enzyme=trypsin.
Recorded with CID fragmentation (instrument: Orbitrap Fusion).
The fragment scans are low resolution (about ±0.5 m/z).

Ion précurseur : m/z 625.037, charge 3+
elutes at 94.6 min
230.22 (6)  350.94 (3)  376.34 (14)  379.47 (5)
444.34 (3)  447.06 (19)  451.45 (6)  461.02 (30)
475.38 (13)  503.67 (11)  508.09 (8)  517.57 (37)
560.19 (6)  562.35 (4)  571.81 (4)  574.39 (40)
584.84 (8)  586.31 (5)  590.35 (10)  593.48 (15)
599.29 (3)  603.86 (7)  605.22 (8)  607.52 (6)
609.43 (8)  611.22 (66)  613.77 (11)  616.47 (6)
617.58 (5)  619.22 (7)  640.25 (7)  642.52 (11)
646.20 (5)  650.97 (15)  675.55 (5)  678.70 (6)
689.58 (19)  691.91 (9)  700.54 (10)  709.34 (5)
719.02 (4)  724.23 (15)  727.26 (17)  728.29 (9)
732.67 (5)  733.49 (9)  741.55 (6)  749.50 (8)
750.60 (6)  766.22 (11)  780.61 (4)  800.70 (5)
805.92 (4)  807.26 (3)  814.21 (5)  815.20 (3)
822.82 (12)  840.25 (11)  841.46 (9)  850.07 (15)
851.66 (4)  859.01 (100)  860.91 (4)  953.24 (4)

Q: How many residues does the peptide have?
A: It contains 13 residues.

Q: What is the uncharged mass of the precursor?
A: The calculation (m/z − 1.00728) × 3 returns 1872.089 Da.

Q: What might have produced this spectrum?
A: [TMT6plex]-LK[TMT6plex]GYLISGSSYAR
Estimated confidence: 99%

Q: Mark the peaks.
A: y6 640.25 | y7 727.26 | y8 840.25 | y12^2 766.22 | b2 700.54 | b4^2 461.02 | b5^2 517.57 | b6^2 574.39 | b9^2 689.58 | b12^2 850.07 | b10-H2O^2 or b10-NH3^2 724.23 | y7 iso1 728.29

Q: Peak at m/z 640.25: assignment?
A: That peak, m/z 640.25, is y6: the last 6 residues (GSSYAR), charge 1+.

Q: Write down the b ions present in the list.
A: b2, b4, b5, b6, b9 and b12.